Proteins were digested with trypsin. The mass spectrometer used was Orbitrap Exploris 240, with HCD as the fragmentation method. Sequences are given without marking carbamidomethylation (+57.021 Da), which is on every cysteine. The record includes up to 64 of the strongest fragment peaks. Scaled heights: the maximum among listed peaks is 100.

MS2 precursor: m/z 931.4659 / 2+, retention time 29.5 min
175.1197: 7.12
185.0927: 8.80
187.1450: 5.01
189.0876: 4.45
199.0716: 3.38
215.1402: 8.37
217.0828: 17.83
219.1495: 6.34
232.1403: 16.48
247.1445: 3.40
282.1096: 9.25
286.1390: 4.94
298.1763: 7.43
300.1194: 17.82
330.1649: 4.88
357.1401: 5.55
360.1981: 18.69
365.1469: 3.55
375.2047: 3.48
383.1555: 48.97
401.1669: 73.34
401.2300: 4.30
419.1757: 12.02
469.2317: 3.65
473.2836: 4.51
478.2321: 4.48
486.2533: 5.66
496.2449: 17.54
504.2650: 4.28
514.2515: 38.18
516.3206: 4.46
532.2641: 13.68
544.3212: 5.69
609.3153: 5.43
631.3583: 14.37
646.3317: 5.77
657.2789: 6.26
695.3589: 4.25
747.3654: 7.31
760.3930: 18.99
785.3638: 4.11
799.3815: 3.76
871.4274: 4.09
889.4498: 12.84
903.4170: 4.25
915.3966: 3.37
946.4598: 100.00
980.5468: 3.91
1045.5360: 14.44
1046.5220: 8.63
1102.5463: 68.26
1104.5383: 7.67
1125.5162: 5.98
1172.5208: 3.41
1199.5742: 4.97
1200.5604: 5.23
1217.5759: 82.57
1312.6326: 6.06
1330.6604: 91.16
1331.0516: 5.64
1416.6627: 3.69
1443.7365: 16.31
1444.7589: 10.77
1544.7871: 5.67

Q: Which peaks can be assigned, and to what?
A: 175.12 y1+; 187.15 int(TI-CO); 189.09 a2+; 199.07 b2-H2O+; 215.14 int(TI); 217.08 b2+; 232.14 y2+; 286.14 int(IDG); 300.12 b3-H2O+; 360.20 y3+; 401.17 b4-H2O+; 419.18 b4+; 473.28 y4+; 504.27 a5+; 514.25 b5-H2O+; 532.26 b5+; 544.32 y5+; 631.36 y6+; 760.39 y7+; 799.38 b8-H2O+; 871.43 y8-H2O+; 889.45 y8+; 946.46 y9+; 1045.54 y10+; 1102.55 b11+; 1199.57 y12-H2O+; 1200.56 y12-NH3+; 1217.58 y12+; 1312.63 y13-H2O+; 1330.66 y13+; 1443.74 y14+; 1544.79 y15+

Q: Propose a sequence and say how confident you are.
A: DTTTIIDGVGEESAIQGR [99%]

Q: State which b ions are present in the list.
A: b2, b4, b5 and b11.